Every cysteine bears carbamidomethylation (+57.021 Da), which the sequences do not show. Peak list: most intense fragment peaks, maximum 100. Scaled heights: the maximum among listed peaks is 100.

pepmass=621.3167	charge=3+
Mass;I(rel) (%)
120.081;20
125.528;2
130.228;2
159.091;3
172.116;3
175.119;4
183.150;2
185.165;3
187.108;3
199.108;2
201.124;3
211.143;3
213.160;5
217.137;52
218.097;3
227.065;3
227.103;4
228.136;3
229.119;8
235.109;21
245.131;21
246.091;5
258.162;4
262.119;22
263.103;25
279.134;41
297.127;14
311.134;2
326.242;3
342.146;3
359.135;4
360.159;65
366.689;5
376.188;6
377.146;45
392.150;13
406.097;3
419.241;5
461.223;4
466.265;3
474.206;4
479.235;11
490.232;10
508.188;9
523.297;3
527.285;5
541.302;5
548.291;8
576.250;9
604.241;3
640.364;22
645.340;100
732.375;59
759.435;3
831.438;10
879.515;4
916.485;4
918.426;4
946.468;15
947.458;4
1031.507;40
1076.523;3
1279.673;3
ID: LPSGSVVFEDVSPEIMR, 99%
Modifications: none
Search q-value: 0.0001
Neutral mass: 1860.928 Da
Ions assigned: y1 175.119, y3 419.241, y4 548.291, y5 645.340, y6 732.375, y6++ 366.689, y7 831.438, y8 946.468, b2 211.143, b6 541.302, b7 640.364, b9 916.485, b10 1031.507, b6-H2O 523.297, a2 183.150, internal-VFE 376.188, internal-PSGSVV 527.285, immonium F 120.081

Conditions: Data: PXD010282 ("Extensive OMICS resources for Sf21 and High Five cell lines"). The study covers Spodoptera frugiperda and Trichoplusia ni. Conditions of this sample: strain: High Five; material: cells; extract: tryptic peptides, high pH reversed-phase prefractionated; method: MaxQuant Andromeda peak list, HCD FTMS. Protease: trypsin. Where isotope peaks gave a fragment's charge, it was converted to its singly charged m/z.